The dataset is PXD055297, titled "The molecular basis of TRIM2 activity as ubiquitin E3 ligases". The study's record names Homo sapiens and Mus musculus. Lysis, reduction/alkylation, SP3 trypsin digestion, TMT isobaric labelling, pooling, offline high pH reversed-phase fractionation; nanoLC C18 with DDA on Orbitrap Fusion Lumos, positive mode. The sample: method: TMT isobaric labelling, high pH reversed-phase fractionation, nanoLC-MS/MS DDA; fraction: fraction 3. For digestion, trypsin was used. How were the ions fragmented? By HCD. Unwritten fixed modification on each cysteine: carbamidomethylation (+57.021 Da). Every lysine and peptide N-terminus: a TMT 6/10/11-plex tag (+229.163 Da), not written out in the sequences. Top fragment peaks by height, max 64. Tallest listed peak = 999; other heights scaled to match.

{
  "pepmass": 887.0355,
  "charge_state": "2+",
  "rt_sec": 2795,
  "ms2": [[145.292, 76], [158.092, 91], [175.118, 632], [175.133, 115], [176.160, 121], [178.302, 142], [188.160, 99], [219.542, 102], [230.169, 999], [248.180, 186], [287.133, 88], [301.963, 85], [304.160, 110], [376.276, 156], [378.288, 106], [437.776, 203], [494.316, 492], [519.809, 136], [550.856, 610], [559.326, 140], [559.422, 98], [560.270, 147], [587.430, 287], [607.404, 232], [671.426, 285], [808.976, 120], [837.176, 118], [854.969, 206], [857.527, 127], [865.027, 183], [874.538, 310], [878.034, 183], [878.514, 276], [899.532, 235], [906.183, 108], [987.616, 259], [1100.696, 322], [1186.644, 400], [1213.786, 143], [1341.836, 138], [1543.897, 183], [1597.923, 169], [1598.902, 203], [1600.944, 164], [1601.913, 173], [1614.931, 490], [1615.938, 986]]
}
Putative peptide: KGTELLLQQER (near certain, 99%)
Calculated mass: 1772.0562 Da | Matched intensity: 57% | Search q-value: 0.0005 | Source protein: Leucyl-cystinyl aminopeptidase (Lnpep, Q8C129)
Peaks accounted for:
cleaved tag	230.17
y1	175.12
b6^2	550.86
b5^2	494.32
y10	1186.64
b6	1100.70
b4	874.54
b1	587.43
b8^2	671.43
precursor-NH3^2	878.51
b5	987.62
y7	899.53
b7^2	607.40
precursor-H2O^2	878.03
y4	560.27
b7	1213.79
b8	1341.84
b4-NH3	857.53
y2	304.16
y1-NH3	158.09
y2-NH3	287.13